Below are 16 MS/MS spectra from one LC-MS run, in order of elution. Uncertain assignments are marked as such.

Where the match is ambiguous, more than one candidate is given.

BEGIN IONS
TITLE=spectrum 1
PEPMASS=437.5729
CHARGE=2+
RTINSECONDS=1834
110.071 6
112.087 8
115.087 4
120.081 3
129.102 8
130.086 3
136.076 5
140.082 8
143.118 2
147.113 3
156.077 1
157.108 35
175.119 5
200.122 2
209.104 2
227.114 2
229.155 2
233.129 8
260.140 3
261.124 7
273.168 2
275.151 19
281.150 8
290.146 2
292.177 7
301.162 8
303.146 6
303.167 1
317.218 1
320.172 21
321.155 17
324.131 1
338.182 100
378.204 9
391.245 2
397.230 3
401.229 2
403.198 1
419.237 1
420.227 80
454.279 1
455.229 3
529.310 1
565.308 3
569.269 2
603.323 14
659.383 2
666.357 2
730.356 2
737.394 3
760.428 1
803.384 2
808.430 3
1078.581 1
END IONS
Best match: unknown

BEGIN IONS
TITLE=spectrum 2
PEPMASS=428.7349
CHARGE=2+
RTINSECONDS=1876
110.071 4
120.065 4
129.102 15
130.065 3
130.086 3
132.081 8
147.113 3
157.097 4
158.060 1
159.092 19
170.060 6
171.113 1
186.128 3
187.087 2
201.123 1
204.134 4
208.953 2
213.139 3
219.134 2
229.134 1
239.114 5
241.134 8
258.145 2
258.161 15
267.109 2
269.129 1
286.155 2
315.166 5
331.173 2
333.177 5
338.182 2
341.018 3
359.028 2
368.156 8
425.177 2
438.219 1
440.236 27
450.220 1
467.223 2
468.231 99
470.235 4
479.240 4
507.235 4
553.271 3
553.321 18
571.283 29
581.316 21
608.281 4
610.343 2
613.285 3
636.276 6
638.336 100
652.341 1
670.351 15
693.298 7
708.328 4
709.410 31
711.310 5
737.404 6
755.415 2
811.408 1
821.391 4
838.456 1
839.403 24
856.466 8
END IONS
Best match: unassigned

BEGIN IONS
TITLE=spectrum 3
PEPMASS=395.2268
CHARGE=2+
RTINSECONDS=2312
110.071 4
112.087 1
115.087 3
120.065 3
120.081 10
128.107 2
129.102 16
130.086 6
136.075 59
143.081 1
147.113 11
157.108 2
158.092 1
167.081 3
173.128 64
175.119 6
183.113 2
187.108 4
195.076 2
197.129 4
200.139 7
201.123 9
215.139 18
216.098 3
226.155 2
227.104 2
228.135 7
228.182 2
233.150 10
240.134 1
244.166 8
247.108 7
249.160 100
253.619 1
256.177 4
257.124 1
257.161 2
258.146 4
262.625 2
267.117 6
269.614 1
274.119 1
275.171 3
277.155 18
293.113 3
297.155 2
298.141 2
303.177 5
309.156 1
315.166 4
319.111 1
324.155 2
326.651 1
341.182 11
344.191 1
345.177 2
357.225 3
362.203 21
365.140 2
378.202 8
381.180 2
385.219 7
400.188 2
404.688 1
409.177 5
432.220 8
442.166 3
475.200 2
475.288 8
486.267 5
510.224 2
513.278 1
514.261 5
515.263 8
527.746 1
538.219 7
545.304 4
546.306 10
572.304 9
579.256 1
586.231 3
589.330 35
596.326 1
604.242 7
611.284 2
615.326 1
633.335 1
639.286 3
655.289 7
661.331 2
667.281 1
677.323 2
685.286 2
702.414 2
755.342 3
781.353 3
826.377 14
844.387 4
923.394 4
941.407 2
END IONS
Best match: SLNISQK (98%)
Matched intensity: 30%; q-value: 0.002; Order not shown by the fragments: none
Labelled peaks: 147.113 -> y1, 275.171 -> y2, 362.203 -> y3, 475.288 -> y4, 589.330 -> y5, 702.414 -> y6, 201.123 -> b2, 315.166 -> b3, 129.102 -> y1-H2O, 130.086 -> y1-NH3, 257.161 -> y2-H2O, 258.146 -> y2-NH3, 344.191 -> y3-H2O, 345.177 -> y3-NH3, 572.304 -> y5-NH3, 183.113 -> b2-H2O, 297.155 -> b3-H2O, 298.141 -> b3-NH3, 173.128 -> a2

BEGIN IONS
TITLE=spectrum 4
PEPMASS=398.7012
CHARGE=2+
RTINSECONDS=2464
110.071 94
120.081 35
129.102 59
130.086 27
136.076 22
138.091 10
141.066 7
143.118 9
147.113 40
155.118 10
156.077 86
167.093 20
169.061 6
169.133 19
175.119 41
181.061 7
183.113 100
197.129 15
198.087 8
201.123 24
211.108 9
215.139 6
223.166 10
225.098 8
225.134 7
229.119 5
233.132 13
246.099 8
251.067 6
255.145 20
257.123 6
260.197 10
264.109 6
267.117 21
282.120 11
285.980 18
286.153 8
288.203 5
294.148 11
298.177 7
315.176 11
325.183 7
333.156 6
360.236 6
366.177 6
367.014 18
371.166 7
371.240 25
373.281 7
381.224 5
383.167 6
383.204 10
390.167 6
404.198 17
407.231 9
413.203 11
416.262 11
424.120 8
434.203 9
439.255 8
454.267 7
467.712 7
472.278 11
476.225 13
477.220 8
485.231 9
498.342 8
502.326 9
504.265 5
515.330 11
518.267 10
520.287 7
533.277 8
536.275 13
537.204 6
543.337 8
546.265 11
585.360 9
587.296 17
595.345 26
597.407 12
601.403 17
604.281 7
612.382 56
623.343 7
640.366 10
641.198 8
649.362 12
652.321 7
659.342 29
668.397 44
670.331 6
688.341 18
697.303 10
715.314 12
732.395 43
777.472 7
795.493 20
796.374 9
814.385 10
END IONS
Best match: no peptide assigned

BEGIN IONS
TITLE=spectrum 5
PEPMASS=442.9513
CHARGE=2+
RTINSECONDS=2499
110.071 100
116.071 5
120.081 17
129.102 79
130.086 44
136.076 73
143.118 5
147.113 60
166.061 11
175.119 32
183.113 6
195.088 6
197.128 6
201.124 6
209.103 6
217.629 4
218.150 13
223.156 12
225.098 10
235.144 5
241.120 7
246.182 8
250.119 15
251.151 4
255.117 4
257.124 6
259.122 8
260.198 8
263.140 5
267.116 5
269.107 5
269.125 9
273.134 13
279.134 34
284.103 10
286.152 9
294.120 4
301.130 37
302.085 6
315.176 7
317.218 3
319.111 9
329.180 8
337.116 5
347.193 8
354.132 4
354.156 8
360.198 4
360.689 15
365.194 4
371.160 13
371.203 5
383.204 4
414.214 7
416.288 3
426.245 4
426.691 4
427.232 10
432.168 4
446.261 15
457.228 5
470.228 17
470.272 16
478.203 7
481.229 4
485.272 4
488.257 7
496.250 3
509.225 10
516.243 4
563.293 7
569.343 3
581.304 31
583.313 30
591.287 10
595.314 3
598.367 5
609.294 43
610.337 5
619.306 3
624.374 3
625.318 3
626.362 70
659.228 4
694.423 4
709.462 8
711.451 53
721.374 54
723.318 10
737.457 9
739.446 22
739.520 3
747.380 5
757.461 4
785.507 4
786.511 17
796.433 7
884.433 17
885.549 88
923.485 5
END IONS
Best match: no reliable match
A peptide near this m/z would explain some peaks: RLAEVGIK, 2+, precursor 443.28. Ions: 147.113 -> y1, 260.198 -> y2, 317.218 -> y3, 416.288 -> y4, 470.272 -> b4, 569.343 -> b5, 626.362 -> b6, 739.446 -> b7

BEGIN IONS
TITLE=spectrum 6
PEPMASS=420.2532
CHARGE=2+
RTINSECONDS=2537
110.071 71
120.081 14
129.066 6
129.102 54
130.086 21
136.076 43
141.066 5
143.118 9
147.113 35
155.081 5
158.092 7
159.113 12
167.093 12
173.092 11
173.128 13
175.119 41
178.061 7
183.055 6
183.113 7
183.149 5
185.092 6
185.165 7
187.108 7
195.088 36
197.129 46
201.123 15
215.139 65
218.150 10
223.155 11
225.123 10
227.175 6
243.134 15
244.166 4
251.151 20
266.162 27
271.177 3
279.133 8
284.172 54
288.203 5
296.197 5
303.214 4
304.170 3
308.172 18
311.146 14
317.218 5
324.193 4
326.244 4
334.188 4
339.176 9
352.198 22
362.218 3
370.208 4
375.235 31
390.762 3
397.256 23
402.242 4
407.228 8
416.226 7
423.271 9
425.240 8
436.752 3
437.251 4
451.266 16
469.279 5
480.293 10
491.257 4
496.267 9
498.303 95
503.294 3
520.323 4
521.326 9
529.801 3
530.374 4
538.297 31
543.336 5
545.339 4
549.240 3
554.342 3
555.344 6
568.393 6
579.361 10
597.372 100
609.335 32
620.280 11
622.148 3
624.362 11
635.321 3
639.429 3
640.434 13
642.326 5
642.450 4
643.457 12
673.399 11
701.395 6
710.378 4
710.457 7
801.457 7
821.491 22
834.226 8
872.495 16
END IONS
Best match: ELVTLHK (95%)
Matched intensity: 45%; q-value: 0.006; Order not shown by the fragments: none
Labelled peaks: 147.113 -> y1, 284.172 -> y2, 397.256 -> y3, 498.303 -> y4, 597.372 -> y5, 710.457 -> y6, 243.134 -> b2, 129.102 -> y1-H2O, 130.086 -> y1-NH3, 266.162 -> y2-H2O, 480.293 -> y4-H2O, 579.361 -> y5-H2O, 225.123 -> b2-H2O, 324.193 -> b3-H2O, 425.240 -> b4-H2O, 215.139 -> a2, 334.188 -> internal TLH-H2O, 352.198 -> internal TLH, 451.266 -> internal VTLH, 110.071 -> imm. H

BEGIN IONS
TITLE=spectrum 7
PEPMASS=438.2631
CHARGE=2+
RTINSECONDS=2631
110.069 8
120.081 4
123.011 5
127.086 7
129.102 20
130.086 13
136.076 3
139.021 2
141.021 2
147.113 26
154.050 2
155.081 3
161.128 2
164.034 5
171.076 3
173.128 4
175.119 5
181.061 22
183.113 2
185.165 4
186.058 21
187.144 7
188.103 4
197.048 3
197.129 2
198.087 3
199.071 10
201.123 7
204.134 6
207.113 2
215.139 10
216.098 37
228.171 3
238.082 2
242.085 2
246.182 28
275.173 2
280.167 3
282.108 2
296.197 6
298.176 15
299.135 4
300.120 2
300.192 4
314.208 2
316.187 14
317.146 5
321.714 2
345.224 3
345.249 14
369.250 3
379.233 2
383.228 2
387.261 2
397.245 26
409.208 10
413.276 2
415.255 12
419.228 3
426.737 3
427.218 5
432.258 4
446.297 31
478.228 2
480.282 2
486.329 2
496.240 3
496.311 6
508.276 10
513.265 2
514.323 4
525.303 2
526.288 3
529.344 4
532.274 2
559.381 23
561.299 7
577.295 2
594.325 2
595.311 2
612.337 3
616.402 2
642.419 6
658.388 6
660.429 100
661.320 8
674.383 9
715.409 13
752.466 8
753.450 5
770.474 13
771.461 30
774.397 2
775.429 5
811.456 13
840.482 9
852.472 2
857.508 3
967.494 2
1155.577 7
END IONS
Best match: SQTLTVVK (98%)
Matched intensity: 58%; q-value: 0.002; Order not shown by the fragments: S1-Q2
Labelled peaks: 147.113 -> y1, 246.182 -> y2, 345.249 -> y3, 446.297 -> y4, 559.381 -> y5, 660.429 -> y6, 216.098 -> b2, 317.146 -> b3, 129.102 -> y1-H2O, 130.086 -> y1-NH3, 228.171 -> y2-H2O, 215.139 -> y4-NH3²⁺, 642.419 -> y6-H2O, 321.714 -> y6-H2O²⁺, 770.474 -> y7-H2O, 771.461 -> y7-NH3, 198.087 -> b2-H2O, 199.071 -> b2-NH3, 299.135 -> b3-H2O, 300.120 -> b3-NH3, 513.265 -> b5-H2O, 612.337 -> b6-H2O, 188.103 -> a2, 173.128 -> internal TV-CO, 183.113 -> internal TV-H2O, 201.123 -> internal TV, 296.197 -> internal LTV-H2O, 298.176 -> internal TLT-H2O, 300.192 -> internal TVV, 314.208 -> internal LTV, 316.187 -> internal TLT, 413.276 -> internal LTVV, 415.255 -> internal TLTV

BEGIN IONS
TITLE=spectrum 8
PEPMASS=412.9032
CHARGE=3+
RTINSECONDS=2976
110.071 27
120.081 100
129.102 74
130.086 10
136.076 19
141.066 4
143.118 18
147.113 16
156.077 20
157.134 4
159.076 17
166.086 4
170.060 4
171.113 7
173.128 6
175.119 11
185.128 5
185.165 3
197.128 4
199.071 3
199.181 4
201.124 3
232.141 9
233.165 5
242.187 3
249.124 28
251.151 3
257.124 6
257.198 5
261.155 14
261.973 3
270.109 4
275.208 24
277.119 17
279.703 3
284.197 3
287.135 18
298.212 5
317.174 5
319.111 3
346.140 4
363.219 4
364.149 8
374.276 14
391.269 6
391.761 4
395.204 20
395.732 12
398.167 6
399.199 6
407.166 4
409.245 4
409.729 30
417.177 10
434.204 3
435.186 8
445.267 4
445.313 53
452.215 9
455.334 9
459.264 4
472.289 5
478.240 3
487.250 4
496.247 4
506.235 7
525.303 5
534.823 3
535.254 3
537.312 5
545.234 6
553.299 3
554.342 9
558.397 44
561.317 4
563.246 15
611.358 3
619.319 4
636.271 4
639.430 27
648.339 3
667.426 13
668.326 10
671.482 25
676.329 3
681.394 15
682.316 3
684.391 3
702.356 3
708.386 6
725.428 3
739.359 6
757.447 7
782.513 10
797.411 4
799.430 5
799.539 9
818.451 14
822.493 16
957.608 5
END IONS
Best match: unknown

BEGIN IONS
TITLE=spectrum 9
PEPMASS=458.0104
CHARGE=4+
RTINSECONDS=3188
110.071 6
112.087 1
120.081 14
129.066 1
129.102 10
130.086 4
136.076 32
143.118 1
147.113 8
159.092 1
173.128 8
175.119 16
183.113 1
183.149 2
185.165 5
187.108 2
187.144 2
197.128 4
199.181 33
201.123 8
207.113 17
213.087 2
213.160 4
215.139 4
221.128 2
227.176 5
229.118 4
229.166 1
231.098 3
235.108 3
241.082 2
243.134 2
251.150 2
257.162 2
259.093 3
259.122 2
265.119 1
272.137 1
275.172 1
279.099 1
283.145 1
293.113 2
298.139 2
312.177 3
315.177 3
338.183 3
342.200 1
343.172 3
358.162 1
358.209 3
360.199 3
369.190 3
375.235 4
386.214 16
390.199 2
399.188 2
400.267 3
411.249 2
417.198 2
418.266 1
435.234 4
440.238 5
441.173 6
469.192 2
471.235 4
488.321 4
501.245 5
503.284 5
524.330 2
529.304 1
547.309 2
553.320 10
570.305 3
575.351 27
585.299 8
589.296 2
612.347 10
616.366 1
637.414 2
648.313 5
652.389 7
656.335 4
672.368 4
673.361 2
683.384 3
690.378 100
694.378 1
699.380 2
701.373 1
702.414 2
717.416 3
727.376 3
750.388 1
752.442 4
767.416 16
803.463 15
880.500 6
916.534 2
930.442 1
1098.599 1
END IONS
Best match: unknown
A peptide near this m/z would explain some peaks: LIDSITVR, 2+, precursor 458.78. Ions: 175.119 -> y1, 227.176 -> b2, 342.200 -> b3, 375.235 -> y3, 488.321 -> y4, 575.351 -> y5, 690.378 -> y6, 803.463 -> y7

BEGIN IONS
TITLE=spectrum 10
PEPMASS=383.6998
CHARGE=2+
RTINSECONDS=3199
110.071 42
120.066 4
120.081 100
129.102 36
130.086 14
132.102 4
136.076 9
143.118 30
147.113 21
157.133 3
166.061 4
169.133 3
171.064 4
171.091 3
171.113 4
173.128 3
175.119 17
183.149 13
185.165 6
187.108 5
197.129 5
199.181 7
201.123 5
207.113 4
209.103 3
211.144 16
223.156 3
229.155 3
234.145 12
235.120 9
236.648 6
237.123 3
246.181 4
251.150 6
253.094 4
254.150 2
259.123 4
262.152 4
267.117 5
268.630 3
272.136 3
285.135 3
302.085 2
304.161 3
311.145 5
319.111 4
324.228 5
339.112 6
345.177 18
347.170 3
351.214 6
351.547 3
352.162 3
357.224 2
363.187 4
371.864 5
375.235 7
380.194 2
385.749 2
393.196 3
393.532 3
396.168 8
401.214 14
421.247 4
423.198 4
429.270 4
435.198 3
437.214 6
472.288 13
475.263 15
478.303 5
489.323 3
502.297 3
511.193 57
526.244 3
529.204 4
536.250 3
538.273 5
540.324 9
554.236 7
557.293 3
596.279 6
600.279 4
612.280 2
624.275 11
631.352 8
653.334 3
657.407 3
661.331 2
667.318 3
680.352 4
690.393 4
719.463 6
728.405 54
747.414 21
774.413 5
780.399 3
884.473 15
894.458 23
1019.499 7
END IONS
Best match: unknown

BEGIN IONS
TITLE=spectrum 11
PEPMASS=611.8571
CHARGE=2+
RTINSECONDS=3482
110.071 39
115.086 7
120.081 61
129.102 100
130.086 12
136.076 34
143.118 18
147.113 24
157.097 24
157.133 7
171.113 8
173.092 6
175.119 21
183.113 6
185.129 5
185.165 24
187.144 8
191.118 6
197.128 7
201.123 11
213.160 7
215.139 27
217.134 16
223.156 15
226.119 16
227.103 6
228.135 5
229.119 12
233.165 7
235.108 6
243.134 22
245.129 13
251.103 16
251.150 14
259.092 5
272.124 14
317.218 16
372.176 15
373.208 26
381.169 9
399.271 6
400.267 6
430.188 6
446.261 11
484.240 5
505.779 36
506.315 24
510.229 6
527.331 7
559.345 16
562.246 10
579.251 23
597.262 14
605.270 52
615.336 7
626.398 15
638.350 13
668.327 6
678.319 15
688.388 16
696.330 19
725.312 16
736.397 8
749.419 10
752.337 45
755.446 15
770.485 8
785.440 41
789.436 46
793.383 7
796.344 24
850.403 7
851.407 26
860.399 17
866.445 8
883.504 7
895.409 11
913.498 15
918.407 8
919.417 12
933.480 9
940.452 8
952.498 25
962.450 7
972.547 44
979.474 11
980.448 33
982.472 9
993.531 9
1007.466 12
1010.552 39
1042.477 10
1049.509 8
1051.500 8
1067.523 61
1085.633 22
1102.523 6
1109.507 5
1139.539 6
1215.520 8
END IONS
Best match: VIPQGLLEPEK (90%)
Matched intensity: 21%; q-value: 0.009; Order not shown by the fragments: V1-I2, G5-L6, L7-E8, P9-E10
Labelled peaks: 147.113 -> y1, 373.208 -> y3, 615.336 -> y5, 785.440 -> y7, 913.498 -> y8, 1010.552 -> y9, 505.779 -> y9²⁺, 213.160 -> b2, 129.102 -> y1-H2O, 130.086 -> y1-NH3, 484.240 -> y4-H2O, 993.531 -> y9-NH3, 185.165 -> a2

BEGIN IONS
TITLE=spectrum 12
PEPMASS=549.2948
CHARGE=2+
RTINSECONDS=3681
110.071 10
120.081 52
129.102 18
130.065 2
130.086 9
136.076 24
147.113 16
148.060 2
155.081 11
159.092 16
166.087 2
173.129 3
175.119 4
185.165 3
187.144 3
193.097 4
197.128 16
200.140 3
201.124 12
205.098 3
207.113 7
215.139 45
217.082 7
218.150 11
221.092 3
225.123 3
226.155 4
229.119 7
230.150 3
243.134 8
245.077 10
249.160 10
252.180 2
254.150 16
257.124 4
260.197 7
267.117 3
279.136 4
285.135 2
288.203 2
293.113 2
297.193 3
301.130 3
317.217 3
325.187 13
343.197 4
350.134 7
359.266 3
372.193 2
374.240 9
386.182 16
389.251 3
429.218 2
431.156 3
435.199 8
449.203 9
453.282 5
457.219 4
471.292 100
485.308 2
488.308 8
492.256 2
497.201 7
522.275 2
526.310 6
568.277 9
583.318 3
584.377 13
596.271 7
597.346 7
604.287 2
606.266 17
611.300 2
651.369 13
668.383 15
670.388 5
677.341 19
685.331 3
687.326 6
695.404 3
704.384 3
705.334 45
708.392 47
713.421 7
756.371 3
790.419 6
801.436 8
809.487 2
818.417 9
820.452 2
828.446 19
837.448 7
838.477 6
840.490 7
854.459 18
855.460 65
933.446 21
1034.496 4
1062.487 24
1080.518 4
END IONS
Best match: EIFGYEVIK (90%)
Matched intensity: 34%; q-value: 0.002; Order not shown by the fragments: E1-I2
Labelled peaks: 147.113 -> y1, 260.197 -> y2, 359.266 -> y3, 488.308 -> y4, 651.369 -> y5, 708.392 -> y6, 855.460 -> y7, 243.134 -> b2, 129.102 -> y1-H2O, 130.086 -> y1-NH3, 837.448 -> y7-H2O, 225.123 -> b2-H2O, 372.193 -> b3-H2O, 215.139 -> a2, 350.134 -> internal GYE, 449.203 -> internal GYEV, 497.201 -> internal FGYE, 120.081 -> imm. F, 136.076 -> imm. Y

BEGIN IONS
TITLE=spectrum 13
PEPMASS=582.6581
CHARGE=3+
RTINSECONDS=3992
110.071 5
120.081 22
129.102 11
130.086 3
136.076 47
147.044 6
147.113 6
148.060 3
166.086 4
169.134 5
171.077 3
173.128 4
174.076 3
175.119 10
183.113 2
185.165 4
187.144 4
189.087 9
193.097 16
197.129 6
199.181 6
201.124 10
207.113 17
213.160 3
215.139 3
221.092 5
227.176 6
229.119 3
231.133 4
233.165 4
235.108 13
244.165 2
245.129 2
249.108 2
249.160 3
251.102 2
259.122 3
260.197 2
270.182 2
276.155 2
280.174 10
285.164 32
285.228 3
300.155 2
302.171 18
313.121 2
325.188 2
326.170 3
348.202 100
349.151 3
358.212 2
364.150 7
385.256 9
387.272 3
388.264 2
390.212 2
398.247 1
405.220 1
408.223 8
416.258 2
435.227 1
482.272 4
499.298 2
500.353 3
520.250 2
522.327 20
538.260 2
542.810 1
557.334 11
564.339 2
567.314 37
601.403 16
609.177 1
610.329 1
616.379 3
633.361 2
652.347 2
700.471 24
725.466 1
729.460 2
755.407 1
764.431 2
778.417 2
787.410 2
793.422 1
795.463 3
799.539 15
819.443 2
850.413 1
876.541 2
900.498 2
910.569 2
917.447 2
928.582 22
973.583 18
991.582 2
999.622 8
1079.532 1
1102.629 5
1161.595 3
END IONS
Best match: AYNVPVEPFLAEIKR (70%)
Labelled peaks: 175.119 -> y1, 616.379 -> y5, 729.460 -> y6, 973.583 -> y8, 1102.629 -> y9, 235.108 -> b2, 349.151 -> b3, 542.810 -> y9-H2O²⁺, 207.113 -> a2, 326.170 -> internal PVE, 358.212 -> internal PFL, 120.081 -> imm. F, 136.076 -> imm. Y

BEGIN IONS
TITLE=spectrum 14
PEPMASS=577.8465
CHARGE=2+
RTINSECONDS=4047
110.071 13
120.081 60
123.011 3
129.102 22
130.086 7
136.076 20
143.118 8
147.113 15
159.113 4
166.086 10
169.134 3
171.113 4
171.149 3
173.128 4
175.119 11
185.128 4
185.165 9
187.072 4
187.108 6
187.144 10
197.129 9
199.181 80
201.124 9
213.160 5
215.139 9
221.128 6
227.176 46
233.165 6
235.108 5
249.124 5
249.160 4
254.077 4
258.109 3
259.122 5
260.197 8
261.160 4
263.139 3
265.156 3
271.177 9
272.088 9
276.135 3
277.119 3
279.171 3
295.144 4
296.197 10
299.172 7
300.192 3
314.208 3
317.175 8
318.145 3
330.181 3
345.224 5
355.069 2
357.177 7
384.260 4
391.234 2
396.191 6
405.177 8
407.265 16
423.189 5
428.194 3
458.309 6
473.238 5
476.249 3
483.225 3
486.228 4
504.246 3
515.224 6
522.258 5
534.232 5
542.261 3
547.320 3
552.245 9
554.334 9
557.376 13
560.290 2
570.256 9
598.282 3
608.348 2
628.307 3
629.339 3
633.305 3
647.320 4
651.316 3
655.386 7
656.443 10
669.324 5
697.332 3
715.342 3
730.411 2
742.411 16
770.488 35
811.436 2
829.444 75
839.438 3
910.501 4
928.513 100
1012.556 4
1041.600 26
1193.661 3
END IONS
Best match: ILVSSTFFIK (99%)
Matched intensity: 58%; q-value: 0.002; Order not shown by the fragments: none
Labelled peaks: 147.113 -> y1, 260.197 -> y2, 407.265 -> y3, 554.334 -> y4, 655.386 -> y5, 742.411 -> y6, 829.444 -> y7, 928.513 -> y8, 1041.600 -> y9, 227.176 -> b2, 129.102 -> y1-H2O, 130.086 -> y1-NH3, 811.436 -> y7-H2O, 910.501 -> y8-H2O, 730.411 -> b7-H2O, 199.181 -> a2, 159.113 -> internal VS-CO, 185.165 -> internal LV-CO, 187.108 -> internal VS, 213.160 -> internal LV, 221.128 -> internal TF-CO, 233.165 -> internal FI-CO, 249.124 -> internal TF, 261.160 -> internal FI, 295.144 -> internal FF, 300.192 -> internal LVS, 396.191 -> internal TFF, 423.189 -> internal SSTF, 483.225 -> internal STFF, 120.081 -> imm. F

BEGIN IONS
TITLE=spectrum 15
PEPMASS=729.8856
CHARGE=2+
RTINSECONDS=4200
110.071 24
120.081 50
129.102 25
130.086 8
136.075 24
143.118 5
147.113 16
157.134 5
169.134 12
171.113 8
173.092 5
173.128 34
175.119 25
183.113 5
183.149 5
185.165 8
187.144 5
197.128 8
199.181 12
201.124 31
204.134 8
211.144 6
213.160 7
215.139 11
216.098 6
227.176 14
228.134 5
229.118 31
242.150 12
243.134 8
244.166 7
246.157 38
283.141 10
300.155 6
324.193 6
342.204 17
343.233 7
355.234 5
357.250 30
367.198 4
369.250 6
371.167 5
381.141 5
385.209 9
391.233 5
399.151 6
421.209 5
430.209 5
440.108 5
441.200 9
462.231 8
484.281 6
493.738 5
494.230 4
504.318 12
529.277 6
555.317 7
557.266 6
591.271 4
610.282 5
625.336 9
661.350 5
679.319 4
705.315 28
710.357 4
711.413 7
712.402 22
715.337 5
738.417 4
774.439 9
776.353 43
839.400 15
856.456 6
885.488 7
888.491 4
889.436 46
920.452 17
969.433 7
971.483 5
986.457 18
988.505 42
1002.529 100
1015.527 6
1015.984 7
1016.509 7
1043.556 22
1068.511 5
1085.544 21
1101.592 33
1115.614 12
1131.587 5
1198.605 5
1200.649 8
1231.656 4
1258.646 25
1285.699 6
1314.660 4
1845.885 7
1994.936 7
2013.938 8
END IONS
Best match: TVSQGTFISFFPK (95%)
Matched intensity: 19%; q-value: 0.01; Order not shown by the fragments: T1-V2, S3-Q4, G5-T6, S9-F10
Labelled peaks: 147.113 -> y1, 244.166 -> y2, 391.233 -> y3, 625.336 -> y5, 738.417 -> y6, 885.488 -> y7, 1043.556 -> y9, 1258.646 -> y11, 201.124 -> b2, 129.102 -> y1-H2O, 130.086 -> y1-NH3, 183.113 -> b2-H2O, 173.128 -> a2, 120.081 -> imm. F

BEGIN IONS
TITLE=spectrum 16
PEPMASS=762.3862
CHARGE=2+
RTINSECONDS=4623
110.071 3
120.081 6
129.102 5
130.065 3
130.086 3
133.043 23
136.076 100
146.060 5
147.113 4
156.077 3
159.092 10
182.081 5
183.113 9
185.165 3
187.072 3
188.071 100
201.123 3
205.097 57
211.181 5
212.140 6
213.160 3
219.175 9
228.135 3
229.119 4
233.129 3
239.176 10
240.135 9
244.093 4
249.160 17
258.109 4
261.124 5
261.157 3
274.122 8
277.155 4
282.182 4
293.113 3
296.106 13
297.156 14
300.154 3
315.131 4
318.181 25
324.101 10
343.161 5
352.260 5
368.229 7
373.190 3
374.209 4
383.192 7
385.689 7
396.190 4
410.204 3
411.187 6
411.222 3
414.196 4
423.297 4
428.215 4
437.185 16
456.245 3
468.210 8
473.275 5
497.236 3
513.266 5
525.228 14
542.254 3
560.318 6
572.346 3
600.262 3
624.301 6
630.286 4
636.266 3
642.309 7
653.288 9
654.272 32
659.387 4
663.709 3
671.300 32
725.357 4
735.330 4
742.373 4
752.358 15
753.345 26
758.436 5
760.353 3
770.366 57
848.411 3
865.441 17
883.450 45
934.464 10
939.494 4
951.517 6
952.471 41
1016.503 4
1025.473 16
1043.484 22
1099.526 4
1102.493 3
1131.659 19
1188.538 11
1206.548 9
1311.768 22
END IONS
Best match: unassigned
A peptide near this m/z would explain some peaks: QEGLGGEVLC(cam)YIW, 2+, precursor 762.36. Ions: 205.097 -> y1, 258.109 -> b2, 315.131 -> b3, 318.181 -> y2, 428.215 -> b4, 542.254 -> b6, 671.300 -> b7, 770.366 -> b8, 883.450 -> b9, 1043.484 -> b10, 1206.548 -> b11

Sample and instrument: Cleavage enzyme: trypsin. What were the spectra measured on? Orbitrap Exploris 480.